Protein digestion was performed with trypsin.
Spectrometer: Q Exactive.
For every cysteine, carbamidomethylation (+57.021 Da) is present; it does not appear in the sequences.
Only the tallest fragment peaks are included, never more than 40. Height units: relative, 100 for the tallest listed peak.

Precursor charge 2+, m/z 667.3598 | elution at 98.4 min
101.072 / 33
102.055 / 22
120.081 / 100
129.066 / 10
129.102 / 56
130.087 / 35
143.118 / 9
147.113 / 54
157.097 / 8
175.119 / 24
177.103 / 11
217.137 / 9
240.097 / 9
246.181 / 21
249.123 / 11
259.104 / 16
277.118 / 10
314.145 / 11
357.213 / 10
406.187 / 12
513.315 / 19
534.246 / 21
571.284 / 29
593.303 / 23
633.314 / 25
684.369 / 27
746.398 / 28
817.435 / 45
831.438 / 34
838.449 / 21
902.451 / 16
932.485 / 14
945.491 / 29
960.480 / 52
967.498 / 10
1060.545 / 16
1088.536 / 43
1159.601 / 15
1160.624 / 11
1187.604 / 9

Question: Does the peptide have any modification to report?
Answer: Modifications to report: none.

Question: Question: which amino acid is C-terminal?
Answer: That is lysine (K).

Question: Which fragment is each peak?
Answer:
  147.11 y1 +K
  246.18 y2 +V
  571.28 b5
  684.37 b6 +L
  831.44 b7 +F
  960.48 b8 +E
  1088.54 b9 +Q
  1187.60 b10 +V
  129.10 y1-H2O
  130.09 y1-NH3
  357.21 y3-NH3
  143.12 a2
  932.49 a8
  1060.55 a9
  249.12 FE-CO internal
  277.12 FE internal
  101.07 imm Q
  102.06 imm E
  120.08 imm F

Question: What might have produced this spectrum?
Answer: VAREDLFEQVK
Reliability: confident
Likely also present: GSNMQALVQACR/2 at m/z 667.82, with y1 175.12, b3 259.10, y3 406.19, y4 534.25, y5 633.31, y6 746.40, y7 817.44, y8 945.49